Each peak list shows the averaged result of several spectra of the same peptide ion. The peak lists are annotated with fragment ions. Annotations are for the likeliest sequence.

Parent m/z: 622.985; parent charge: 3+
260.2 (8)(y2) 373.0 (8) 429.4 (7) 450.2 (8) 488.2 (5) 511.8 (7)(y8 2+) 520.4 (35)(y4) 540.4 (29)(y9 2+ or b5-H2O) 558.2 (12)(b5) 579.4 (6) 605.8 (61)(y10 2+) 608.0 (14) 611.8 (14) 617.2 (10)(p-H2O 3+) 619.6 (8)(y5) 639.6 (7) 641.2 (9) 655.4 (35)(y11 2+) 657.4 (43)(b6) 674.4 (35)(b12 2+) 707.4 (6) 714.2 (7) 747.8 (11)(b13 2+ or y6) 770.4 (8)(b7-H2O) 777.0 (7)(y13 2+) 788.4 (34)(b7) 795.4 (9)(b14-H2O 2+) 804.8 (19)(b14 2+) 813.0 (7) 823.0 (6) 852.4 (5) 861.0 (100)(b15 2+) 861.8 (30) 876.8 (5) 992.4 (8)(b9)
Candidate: ADQDQVMGFQQVFLLK
Chance of being right: 99%
Mods: none; Elemental formula: C84H131N21O25S; Monoisotopic mass: 1865.9346 Da; Share of listed intensity explained: 77%; Cleavages seen: 10 of 15; Order not shown by the fragments: A1-Q3, D4-Q5, F13-L14

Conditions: The sample was sourced from Danio rerio. Tandem mass spectra were obtained by CID. Fragment masses are of low resolution, good to about 0.5 m/z.